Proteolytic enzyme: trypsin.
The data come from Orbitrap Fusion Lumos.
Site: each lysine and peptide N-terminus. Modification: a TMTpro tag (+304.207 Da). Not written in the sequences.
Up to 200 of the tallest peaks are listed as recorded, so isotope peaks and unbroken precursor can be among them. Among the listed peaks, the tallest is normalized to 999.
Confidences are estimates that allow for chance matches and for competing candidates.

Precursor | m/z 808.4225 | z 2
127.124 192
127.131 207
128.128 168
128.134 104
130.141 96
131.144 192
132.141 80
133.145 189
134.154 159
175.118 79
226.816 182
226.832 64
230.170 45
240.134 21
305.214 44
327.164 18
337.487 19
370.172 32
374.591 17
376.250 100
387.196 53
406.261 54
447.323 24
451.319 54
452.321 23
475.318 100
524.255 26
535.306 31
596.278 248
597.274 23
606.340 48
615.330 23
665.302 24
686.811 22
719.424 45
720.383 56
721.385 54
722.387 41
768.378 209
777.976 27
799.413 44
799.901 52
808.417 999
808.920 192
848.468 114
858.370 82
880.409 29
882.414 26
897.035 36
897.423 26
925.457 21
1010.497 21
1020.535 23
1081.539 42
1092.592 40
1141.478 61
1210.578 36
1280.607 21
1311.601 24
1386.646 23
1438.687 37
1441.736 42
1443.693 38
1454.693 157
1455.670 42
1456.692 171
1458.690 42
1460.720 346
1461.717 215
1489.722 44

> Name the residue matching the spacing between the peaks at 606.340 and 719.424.
The observed gap, 113.084, agrees with the residue mass of leucine or isoleucine (L/I), 113.084.

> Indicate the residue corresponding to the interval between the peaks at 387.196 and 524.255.
Gap 137.059: histidine (H), residue mass 137.059.

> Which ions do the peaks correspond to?
mz,ion
127.124,reporter ion
127.131,reporter ion
128.128,reporter ion
128.134,reporter ion
130.141,reporter ion
131.144,reporter ion
132.141,reporter ion
133.145,reporter ion
134.154,reporter ion
175.118,y1
305.214,intact tag
327.164,y5-H2O^2
370.172,y3-NH3
387.196,y3
406.261,b1
524.255,y4
535.306,b2
606.340,b3
615.330,b8^2
719.424,b4
768.378,y6
799.413,precursor-H2O^2
799.901,precursor-NH3^2
808.417,precursor^2
808.920,precursor^2 isotope
848.468,b5
880.409,y7-NH3
897.423,y7
1010.497,y8
1081.539,y9
1092.592,b7
1210.578,y10
1441.736,b10

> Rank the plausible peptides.
TEALEPFHPDR 0.99